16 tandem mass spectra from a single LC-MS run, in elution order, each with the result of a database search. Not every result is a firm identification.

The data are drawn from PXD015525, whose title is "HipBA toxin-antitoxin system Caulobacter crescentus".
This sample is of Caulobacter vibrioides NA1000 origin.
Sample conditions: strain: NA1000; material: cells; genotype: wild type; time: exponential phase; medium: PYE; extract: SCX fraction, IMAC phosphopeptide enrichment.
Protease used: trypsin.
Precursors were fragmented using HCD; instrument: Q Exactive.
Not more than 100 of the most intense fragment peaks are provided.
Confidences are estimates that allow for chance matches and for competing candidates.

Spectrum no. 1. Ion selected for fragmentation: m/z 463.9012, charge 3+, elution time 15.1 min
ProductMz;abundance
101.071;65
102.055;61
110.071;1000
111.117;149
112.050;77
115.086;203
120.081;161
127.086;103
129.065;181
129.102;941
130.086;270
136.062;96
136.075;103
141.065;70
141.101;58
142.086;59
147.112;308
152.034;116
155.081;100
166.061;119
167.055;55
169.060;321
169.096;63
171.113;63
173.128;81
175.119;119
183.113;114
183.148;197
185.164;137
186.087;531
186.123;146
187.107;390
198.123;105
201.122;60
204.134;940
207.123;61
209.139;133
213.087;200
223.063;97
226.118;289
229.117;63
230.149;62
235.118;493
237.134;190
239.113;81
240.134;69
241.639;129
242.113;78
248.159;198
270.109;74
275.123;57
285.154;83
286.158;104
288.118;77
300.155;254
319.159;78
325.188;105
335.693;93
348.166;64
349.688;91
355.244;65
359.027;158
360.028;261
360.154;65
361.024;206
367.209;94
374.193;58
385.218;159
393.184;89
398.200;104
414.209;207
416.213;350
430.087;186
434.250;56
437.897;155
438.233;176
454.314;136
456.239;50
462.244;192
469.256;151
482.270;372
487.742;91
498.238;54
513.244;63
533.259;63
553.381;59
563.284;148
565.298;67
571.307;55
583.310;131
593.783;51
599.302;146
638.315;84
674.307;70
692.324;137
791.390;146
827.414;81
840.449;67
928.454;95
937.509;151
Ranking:
  PQVHHVEFPDGK - 99%
Peak labels:
110.071 imm H
129.102 y1-H2O
204.134 y2
187.107 y2-NH3
416.213 y4
147.112 y1
226.118 b2
130.086 y1-NH3
300.155 b5²⁺
414.209 b7²⁺
462.244 b4
120.081 imm F
563.284 y5
791.390 y7
599.302 b5
186.123 y2-H2O
692.324 y6
198.123 a2
325.188 b3
398.200 y4-H2O
928.454 y8
349.688 b6²⁺
487.742 b8²⁺
638.315 y11-NH3²⁺
827.414 b7
319.159 y3
270.109 PDG internal
674.307 y6-H2O
360.154 FPD internal
101.071 imm Q
533.259 y9²⁺
513.244 HVEF internal
102.055 imm E
374.193 VHH internal
434.250 a4
571.307 a5
593.783 b10²⁺

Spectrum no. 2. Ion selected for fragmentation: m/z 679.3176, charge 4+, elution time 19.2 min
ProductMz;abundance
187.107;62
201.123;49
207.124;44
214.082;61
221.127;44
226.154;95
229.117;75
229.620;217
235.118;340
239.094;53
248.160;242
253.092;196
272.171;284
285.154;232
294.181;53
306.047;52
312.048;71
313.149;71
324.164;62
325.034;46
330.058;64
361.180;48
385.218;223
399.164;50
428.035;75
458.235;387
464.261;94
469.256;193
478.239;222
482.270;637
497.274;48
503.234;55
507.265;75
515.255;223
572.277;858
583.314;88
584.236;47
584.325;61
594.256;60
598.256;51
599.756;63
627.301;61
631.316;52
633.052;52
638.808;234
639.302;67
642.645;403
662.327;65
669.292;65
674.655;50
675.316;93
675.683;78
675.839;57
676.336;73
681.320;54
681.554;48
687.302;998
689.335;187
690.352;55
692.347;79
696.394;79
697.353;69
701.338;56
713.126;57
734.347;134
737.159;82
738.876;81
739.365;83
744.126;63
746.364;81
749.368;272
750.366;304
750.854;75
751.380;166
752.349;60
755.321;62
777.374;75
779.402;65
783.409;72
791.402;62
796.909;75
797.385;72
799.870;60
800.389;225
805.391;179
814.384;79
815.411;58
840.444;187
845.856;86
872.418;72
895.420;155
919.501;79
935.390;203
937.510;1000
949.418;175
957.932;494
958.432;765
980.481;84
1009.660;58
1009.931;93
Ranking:
  KPHDPLYEPHLDGQDGDLDGGPGER - 90%
Peak labels:
687.302 y7
572.277 y6
958.432 b17²⁺+i
957.932 b17²⁺
458.235 y4
750.366 b13²⁺
800.389 y8
515.255 y5
478.239 b4
229.620 y4²⁺
805.391 b14-H2O²⁺
949.418 b17-NH3²⁺
226.154 b2
980.481 b8
669.292 y7-H2O
599.756 y12-NH3²⁺
361.180 y3

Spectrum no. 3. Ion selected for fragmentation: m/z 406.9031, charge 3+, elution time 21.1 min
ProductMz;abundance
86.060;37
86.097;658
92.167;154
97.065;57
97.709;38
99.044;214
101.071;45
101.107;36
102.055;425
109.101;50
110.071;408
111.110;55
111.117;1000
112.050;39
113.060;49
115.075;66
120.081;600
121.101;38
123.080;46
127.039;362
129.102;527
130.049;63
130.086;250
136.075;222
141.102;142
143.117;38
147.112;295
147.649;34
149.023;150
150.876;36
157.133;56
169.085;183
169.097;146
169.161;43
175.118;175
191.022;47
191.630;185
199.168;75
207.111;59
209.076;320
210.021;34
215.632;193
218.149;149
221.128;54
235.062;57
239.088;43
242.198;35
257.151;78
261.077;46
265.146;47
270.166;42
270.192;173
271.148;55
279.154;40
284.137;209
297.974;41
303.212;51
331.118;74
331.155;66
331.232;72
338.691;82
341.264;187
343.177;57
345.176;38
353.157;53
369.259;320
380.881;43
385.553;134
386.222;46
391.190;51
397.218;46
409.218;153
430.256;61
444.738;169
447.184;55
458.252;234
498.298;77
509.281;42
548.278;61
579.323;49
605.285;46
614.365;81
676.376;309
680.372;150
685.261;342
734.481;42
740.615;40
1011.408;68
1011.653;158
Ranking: none found

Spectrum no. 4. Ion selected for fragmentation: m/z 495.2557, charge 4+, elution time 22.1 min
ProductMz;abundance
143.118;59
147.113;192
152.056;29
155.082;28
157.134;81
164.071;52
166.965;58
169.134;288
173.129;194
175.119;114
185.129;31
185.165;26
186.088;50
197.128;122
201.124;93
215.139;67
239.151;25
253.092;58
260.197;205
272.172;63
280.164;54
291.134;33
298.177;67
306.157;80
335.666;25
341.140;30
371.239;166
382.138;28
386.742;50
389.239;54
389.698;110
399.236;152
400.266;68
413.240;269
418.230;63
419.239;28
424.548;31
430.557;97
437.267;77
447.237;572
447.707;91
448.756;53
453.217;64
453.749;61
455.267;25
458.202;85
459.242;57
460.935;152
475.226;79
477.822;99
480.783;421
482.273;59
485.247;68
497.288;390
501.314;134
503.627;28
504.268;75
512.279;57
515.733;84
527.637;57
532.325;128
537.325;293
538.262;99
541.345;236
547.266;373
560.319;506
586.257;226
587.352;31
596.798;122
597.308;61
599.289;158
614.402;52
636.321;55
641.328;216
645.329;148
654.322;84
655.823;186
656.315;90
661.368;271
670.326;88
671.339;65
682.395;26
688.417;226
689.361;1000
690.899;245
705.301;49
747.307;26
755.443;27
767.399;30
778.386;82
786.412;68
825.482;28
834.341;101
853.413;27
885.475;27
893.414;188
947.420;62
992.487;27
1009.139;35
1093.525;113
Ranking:
  (+27.99)-YVRLEPVTVDHHDELK - 80%
Peak labels:
689.361 b5
447.237 b3
560.319 b4
547.266 y9²⁺
661.368 a5
641.328 y5
260.197 y2
147.113 y1
893.414 y7
399.236 RLE internal
645.329 y11²⁺
532.325 a4
596.798 y10²⁺
1093.525 y9
389.698 y6²⁺
538.262 y9-H2O²⁺
430.557 y11³⁺
778.386 y6
504.268 y4
786.412 b6
485.247 b8-NH3²⁺
298.177 PVT internal
671.339 b5-H2O
636.321 y11-H2O²⁺
389.239 y3
280.164 PVT-H2O internal
164.071 a1
291.134 b2
382.138 HDE internal
419.239 a3
885.475 b7
992.487 y8

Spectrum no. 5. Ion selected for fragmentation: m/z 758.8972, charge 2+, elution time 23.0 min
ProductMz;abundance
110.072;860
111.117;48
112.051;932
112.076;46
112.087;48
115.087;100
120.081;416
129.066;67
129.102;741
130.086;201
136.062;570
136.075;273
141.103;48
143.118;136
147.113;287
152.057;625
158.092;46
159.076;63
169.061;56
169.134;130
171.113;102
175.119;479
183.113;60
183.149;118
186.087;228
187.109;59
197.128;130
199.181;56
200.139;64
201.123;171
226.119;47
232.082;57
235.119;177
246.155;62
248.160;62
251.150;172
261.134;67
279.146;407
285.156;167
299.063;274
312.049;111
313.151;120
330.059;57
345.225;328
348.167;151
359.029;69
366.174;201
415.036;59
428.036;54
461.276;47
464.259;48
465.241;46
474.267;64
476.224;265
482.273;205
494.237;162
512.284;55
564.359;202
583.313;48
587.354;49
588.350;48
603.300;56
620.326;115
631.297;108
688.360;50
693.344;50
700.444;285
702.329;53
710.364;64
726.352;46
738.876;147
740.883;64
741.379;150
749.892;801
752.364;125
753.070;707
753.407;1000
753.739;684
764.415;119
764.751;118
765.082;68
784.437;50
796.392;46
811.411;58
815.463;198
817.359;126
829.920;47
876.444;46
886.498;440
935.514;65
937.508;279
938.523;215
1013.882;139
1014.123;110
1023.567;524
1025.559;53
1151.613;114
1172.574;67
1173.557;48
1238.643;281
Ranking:
  (+27.99)-LHSQHADLLEGIR - 90%
Peak labels:
110.072 imm H
749.892 parent-H2O²⁺
1023.567 y9
175.119 y1
886.498 y8
279.146 b2
345.225 y3
700.444 y6
1238.643 y11
476.224 b4-H2O
366.174 b3
815.463 y7
251.150 a2
494.237 b4
348.167 b3-H2O
817.359 b7
1151.613 y10
631.297 b5
261.134 b2-H2O
1172.574 b10
474.267 y4
603.300 a5
512.284 y9²⁺
702.329 b6
688.360 y12²⁺
587.354 y5
112.087 imm R-NH3
158.092 y1-NH3

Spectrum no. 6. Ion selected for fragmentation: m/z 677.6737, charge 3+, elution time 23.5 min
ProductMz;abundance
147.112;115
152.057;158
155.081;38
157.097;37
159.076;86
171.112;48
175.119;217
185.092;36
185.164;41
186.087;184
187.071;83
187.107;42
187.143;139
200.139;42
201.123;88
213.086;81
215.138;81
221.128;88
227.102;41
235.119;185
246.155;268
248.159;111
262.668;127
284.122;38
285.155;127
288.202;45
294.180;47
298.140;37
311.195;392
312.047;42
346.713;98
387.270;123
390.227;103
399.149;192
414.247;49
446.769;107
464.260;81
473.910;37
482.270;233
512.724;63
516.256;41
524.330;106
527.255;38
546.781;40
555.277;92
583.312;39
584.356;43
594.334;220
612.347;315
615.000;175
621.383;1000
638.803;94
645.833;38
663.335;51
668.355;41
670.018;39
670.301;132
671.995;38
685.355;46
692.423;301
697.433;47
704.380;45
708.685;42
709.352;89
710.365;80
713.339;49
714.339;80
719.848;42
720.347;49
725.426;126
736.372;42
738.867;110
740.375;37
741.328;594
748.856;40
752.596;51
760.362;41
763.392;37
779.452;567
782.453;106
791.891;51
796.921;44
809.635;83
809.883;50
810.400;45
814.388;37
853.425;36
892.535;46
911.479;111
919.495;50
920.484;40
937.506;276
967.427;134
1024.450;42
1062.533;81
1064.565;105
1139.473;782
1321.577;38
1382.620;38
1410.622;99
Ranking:
  (+27.99)-SPWRDAPEGDLSAPHVIR - 85%
Peak labels:
621.383 y5
1139.473 b10
741.328 b6
779.452 y7
311.195 y5²⁺
692.423 y6
175.119 y1
399.149 PEGD internal
235.119 PH internal
967.427 b8
670.301 b5
262.668 y4²⁺
387.270 y3
738.867 y14²⁺
446.769 y8²⁺
524.330 y4
390.227 y7²⁺
1410.622 b13
346.713 y6²⁺
201.123 LS internal
159.076 SA internal
187.071 DA internal
213.086 b2
512.724 b9²⁺
713.339 a6
892.535 y8
288.202 y2
1024.450 b9
227.102 PE internal
671.995 parent-NH3³⁺
1321.577 b12-H2O
645.833 y12²⁺
284.122 DAP internal
298.140 APE internal
185.092 a2

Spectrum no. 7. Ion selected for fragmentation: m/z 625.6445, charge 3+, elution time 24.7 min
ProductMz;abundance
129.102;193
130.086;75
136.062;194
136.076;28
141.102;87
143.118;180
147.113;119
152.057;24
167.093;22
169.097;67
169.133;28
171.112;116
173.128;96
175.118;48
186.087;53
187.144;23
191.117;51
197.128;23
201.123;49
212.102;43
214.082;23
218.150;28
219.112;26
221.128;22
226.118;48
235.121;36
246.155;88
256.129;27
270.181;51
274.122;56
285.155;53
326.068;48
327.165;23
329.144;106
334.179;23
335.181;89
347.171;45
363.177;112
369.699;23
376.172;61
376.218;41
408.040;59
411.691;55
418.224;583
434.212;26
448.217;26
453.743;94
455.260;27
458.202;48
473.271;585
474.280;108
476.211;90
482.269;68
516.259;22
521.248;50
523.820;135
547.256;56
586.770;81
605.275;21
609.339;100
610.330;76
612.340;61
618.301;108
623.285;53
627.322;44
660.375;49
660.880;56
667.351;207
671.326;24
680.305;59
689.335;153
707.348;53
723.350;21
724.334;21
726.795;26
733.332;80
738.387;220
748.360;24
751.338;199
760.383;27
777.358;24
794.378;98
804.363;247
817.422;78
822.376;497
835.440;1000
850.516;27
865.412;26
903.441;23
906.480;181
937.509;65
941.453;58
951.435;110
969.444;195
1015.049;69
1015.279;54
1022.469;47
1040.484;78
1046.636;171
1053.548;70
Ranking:
  (+27.99)-KGDFFGAAFAPAGHPSAAK - 55%
Peak labels:
835.440 y9
473.271 y5
418.224 y9²⁺
822.376 b8
804.363 b8-H2O
738.387 y8
667.351 y7
751.338 b7
969.444 b9
129.102 a1
906.480 y10
147.113 y1
363.177 PAGH internal
951.435 b9-H2O
329.144 b3
794.378 a8
453.743 y10²⁺
476.211 b4
141.102 AP-CO internal
733.332 b7-H2O
1040.484 b10
610.330 y6
130.086 y1-NH3
1053.548 y11
169.097 AP internal
376.172 b7²⁺
680.305 b6
941.453 a9
411.691 b8²⁺
623.285 b5
191.117 AF-CO internal
201.123 y2-NH3
458.202 b4-H2O
226.118 PAG internal
1022.469 b10-H2O
347.171 FGAA internal
376.218 y4
235.121 HP internal
218.150 y2
455.260 y5-H2O
256.129 PSA internal
219.112 AF internal
448.217 a4
334.179 y7²⁺
369.699 y8²⁺
327.165 PSAA internal
723.350 a7
605.275 b5-H2O

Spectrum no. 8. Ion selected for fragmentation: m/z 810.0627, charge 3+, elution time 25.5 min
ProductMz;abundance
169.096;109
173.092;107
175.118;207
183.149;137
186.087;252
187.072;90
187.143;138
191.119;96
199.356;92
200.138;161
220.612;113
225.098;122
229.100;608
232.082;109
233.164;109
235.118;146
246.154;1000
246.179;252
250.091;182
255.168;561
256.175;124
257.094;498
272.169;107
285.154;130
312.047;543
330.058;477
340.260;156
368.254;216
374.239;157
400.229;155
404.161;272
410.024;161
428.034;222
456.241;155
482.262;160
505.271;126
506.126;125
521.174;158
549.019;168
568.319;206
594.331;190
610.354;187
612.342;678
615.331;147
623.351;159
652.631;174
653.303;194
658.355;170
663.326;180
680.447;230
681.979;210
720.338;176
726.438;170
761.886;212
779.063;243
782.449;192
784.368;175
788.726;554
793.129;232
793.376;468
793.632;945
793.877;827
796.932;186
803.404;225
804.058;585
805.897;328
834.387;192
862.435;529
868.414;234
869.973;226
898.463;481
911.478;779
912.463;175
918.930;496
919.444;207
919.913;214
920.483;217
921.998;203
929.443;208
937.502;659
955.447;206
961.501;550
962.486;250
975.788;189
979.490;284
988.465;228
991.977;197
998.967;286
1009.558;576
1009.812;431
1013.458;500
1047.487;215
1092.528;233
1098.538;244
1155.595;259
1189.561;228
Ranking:
  (+27.99)-ILLSHTDGNFM(+15.99)GHVQQTMGAVK - 90%
Peak labels:
804.058 parent-H2O³⁺
255.168 b2
788.726 parent-CH4SO³⁺
961.501 y9
862.435 y8
918.930 y17²⁺
979.490 b9
1155.595 y11
246.179 y2
868.414 y16²⁺
368.254 b3
1047.487 b19-H2O²⁺
374.239 y4
340.260 a3
505.271 y5

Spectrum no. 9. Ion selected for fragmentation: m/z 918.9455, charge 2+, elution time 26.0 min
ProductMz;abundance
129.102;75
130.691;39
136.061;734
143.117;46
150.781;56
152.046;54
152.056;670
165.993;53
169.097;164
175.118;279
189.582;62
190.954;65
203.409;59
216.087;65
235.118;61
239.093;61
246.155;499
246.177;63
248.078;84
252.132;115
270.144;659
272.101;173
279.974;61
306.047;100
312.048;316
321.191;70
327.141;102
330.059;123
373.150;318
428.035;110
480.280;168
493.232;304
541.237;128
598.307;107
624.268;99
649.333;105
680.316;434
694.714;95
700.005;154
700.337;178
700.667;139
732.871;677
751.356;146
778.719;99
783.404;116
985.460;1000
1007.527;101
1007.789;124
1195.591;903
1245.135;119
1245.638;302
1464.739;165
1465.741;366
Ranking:
  (+27.99)-GWTPATPIPHAPNYMR - 80%
Peak labels:
985.460 y8
1195.591 y10
732.871 y13²⁺
270.144 TPA internal
680.316 y5
373.150 b3
493.232 y8²⁺
175.118 y1
272.101 b2
480.280 PATPI internal
1464.739 y13
169.097 PA internal
751.356 y6
541.237 b5
783.404 y14²⁺
252.132 TPA-H2O internal
598.307 y10²⁺
624.268 b6-H2O
235.118 PH internal

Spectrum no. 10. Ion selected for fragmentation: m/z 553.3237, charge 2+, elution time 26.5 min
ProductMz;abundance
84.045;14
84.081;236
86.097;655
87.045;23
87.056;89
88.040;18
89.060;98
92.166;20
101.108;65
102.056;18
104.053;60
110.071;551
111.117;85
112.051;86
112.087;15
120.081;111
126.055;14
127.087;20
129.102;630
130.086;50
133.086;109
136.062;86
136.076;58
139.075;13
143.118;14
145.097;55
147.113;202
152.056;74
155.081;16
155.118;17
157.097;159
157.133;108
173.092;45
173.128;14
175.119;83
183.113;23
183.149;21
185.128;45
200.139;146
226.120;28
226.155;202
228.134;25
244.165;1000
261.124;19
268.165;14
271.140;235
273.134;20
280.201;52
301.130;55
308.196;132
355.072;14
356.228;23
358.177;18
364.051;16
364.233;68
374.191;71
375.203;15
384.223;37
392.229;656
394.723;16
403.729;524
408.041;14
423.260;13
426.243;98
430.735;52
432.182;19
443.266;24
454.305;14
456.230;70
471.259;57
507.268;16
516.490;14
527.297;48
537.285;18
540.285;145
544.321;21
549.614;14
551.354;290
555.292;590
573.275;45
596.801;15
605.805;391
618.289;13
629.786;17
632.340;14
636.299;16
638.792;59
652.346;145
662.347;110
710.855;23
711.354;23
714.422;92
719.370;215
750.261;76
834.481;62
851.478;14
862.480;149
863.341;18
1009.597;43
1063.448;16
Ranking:
  (+27.99)-LLHYPPIPK - 80%
Peak labels:
244.165 y2
392.229 b3
86.097 imm L/I
129.102 y1-H2O
555.292 b4
110.071 imm H
551.354 y5
84.081 imm K-NH3
226.155 y2-H2O
147.113 y1
862.480 b7
652.346 b5
308.196 PPI internal
426.243 y7²⁺
714.422 y6
364.233 a3
101.108 imm K
834.481 a7
136.076 imm Y
471.259 YPPI internal
301.130 HY internal
130.086 y1-NH3
527.297 a4
544.321 parent-H2O²⁺
273.134 HY-CO internal
261.124 YP internal
358.177 YPP internal
537.285 b4-H2O
375.203 b6²⁺
851.478 y7
454.305 y4

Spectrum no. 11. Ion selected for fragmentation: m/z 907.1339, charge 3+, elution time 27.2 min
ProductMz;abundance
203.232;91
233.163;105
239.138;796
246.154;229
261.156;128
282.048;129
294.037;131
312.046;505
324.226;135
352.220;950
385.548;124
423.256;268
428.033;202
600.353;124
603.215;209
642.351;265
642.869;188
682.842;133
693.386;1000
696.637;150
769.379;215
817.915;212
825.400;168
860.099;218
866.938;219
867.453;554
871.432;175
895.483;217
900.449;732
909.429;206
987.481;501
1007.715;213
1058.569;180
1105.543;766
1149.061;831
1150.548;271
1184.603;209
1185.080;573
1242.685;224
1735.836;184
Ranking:
  (+27.99)-LPLASPLTHGREDFAVSPSNGEAVAR - 40%
Peak labels:
352.220 b3
1149.061 y22²⁺
239.138 b2
1105.543 y21²⁺
900.449 y9
987.481 y10
423.256 b4
246.154 y2
860.099 y25³⁺
324.226 a3

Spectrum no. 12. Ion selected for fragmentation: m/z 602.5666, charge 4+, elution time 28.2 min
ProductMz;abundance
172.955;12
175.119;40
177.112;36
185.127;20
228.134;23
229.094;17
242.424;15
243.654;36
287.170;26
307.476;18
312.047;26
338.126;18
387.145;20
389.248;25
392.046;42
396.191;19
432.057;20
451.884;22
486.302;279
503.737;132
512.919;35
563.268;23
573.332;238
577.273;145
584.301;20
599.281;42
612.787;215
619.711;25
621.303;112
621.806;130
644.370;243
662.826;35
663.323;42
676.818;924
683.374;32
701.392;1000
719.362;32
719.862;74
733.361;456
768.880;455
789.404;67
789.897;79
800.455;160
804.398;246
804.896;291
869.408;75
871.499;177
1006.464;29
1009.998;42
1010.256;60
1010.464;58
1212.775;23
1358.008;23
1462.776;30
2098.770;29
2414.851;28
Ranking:
  (+27.99)-LRDADAAAGHFAQIAAVGASPITR - 50%
Peak labels:
701.392 y7
676.818 b13²⁺
733.361 b14²⁺
768.880 b15²⁺
804.896 b16²⁺+i
486.302 y4
804.398 b16²⁺
644.370 y6
573.332 y5
612.787 b12²⁺
871.499 y9
800.455 y8
577.273 b11²⁺
503.737 b10²⁺
869.408 b9
599.281 b5
1009.998 b21²⁺
175.119 y1
243.654 y4²⁺
512.919 b15³⁺
683.374 y7-H2O
1006.464 b10
287.170 y5²⁺
389.248 y3
228.134 AVG internal
185.127 IA internal
396.191 b3-NH3

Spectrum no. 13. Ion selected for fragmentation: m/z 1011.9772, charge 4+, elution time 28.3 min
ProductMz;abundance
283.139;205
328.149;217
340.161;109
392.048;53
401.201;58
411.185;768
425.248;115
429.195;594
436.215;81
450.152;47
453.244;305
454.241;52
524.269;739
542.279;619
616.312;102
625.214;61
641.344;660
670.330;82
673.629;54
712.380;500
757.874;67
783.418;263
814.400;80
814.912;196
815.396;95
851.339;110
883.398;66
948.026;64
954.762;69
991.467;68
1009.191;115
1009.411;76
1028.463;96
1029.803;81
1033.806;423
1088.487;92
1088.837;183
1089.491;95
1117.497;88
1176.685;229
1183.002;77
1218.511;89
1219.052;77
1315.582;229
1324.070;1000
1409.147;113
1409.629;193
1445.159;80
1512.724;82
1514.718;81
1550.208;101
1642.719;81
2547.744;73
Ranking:
  (+27.99)-IADTLVAAYPNAGLPNAMGQYDEEPHETGHALHEWAK - 40%
Peak labels:
1324.070 y23²⁺
411.185 b4-H2O
524.269 b5-H2O
641.344 b6
542.279 b5
429.195 b4
712.380 b7
1033.806 y28³⁺
453.244 PNAGL internal
783.418 b8
1315.582 y23-NH3²⁺
328.149 b3
283.139 PNA internal
1409.147 y25²⁺
340.161 PNAG internal
1550.208 y28²⁺
1218.511 y21²⁺
1117.497 y19²⁺
1512.724 y13
670.330 y5
1183.002 y20²⁺
401.201 a4

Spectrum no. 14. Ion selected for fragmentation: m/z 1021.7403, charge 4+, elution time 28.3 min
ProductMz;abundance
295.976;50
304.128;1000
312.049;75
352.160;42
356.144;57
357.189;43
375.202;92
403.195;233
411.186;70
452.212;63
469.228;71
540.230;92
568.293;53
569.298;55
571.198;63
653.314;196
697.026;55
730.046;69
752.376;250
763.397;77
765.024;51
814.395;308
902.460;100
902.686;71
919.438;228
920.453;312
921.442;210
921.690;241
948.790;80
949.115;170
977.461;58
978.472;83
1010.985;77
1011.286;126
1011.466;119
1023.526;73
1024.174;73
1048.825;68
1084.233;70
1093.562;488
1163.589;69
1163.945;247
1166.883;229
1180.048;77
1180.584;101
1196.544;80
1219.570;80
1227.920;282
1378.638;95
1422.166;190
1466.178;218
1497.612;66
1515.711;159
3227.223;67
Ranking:
  (+27.99)-QFVPSPEELVSSPGEDGDPIGDAAHSPVEGIVHRYPDR - 35%
Peak labels:
304.128 b2
1093.562 y20²⁺
1227.920 y35³⁺
403.195 b3
919.438 y26³⁺
653.314 PSPEEL internal
1422.166 b28²⁺
902.460 y16²⁺
1378.638 y26²⁺
375.202 a3
540.230 PSPEE internal
469.228 PEEL internal
411.186 PSPE internal
571.198 PGEDGD internal
977.461 y28³⁺
356.144 PEE internal
697.026 y19³⁺

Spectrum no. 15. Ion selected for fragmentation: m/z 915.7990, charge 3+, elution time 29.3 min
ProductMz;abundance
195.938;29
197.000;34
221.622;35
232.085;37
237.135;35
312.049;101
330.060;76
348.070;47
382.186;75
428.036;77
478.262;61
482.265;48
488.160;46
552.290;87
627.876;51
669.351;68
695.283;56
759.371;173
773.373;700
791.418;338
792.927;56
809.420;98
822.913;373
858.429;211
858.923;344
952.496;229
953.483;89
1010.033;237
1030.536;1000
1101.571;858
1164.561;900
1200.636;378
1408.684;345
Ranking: unknown

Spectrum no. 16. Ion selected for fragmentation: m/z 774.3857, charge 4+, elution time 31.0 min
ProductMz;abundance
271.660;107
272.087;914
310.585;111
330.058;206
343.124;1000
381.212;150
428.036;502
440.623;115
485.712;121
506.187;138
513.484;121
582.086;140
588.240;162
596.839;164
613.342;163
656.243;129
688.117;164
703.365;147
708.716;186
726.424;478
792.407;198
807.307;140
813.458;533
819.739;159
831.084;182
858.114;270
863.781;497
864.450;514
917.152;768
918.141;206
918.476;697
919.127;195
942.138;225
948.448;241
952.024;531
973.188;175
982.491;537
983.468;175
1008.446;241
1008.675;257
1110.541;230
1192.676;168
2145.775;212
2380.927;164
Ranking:
  (+27.99)-GGEAYVDYAHTPDGLQTVLEALRPHTAGK - 35%
Peak labels:
343.124 b4
272.087 b3
952.024 y18²⁺
863.781 y24³⁺
918.141 y25³⁺
792.407 y22³⁺
983.468 b28³⁺
1192.676 y11
596.839 y11²⁺
506.187 b5